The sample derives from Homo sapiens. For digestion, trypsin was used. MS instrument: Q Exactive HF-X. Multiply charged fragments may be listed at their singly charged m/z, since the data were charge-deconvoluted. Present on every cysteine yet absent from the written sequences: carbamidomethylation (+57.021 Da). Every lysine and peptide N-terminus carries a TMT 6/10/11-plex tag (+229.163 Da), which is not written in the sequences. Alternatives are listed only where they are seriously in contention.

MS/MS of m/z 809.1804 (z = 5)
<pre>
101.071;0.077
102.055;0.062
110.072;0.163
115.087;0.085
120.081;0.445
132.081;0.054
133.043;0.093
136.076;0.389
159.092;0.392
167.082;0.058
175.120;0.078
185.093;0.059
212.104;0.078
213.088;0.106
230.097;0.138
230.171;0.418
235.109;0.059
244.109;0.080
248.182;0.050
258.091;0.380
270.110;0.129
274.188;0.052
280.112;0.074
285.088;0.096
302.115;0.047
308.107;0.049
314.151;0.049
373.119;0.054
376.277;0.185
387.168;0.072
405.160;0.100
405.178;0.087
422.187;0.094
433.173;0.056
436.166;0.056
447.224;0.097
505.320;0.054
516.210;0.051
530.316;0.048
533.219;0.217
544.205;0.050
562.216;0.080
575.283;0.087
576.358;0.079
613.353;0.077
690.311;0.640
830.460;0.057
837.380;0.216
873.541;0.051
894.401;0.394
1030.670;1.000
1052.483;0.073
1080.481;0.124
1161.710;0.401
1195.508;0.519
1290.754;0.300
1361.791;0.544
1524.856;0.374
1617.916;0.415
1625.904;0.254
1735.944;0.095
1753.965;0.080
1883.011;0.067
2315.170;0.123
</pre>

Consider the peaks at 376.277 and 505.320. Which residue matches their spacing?
Observed difference: 129.043. Matching residue: glutamate (E). Residue mass: 129.043.

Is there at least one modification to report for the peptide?
Nope.

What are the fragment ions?
| m/z | ion |
|---|---|
| 376.277 | y1+ |
| 505.320 | y2+ |
| 576.358 | y3+ |
| 1030.670 | y5+ |
| 1161.710 | y6+ |
| 1290.754 | y7+ |
| 1361.791 | y8+ |
| 1524.856 | y9+ |
| 1625.904 | y10+ |
| 1753.965 | y11+ |
| 1883.011 | y12+ |
| 2315.170 | y16+ |
| 447.224 | b2+ |
| 575.283 | b3+ |
| 690.311 | b4+ |
| 837.380 | b5+ |
| 894.401 | b6+ |
| 1080.481 | b7+ |
| 1195.508 | b8+ |
| 1735.944 | y11-H2O+ |
| 1052.483 | a7+ |
| 185.093 | int(DP-CO) |
| 213.088 | int(DP) |
| 230.097 | int(PC-CO) |
| 235.109 | int(YA) |
| 244.109 | int(GW) |
| 258.091 | int(PC) |
| 270.110 | int(PDG) |
| 280.112 | int(CF-CO) |
| 302.115 | int(WD) |
| 308.107 | int(CF) |
| 373.119 | int(DPC) |
| 405.160 | int(PCF) |
| 433.173 | int(PDGY) |
| 436.166 | int(CFQ) |
| 533.219 | int(PCFQ) |
| 562.216 | int(PDGYE) |
| 101.071 | imm. Q |
| 102.055 | imm. E |
| 120.081 | imm. F |
| 133.043 | imm. C(cam) |
| 136.076 | imm. Y |
| 159.092 | imm. W |
| 230.171 | intact tag |

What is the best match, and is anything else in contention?
GCQDFGWDPCFQPDGYEQTYAEMPKAEK - 99%

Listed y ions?
y1, y2, y3, y5, y6, y7, y8, y9, y10, y11, y12 and y16.

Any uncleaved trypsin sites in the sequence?
1, namely after K25.